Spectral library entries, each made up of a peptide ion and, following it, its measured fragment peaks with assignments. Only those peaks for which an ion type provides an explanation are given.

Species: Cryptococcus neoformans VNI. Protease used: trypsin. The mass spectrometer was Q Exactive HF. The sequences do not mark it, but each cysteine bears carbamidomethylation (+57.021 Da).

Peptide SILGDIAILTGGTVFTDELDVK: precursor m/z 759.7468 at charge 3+
65.547 27 y1-17^2
72.081 571 V immonium
74.060 126 y1^2
86.097 775 L/I immonium
120.081 155 F immonium
129.102 25 y1-18
147.113 148 y1
159.076 28 int(TG)
171.112 43 int(LG)
173.128 999 a2
185.128 44 int(IA)
201.123 748 b2
216.098 29 int(TGG)
229.117 30 int(DI)
246.181 96 y2
249.122 32 int(FT)
286.139 51 int(LGD)
298.212 45 int(IAI)
314.207 89 b3
329.181 28 int(LTGG)
357.176 46 int(GDIA)
361.207 84 y3
371.229 44 b4
468.244 35 b5-18
486.254 45 b5
581.323 26 b6-18
603.332 30 y5
652.361 53 b7-18
670.375 58 b7
718.360 60 y6
783.458 37 b8
819.409 31 y7
966.478 50 y8
P(correct): 99%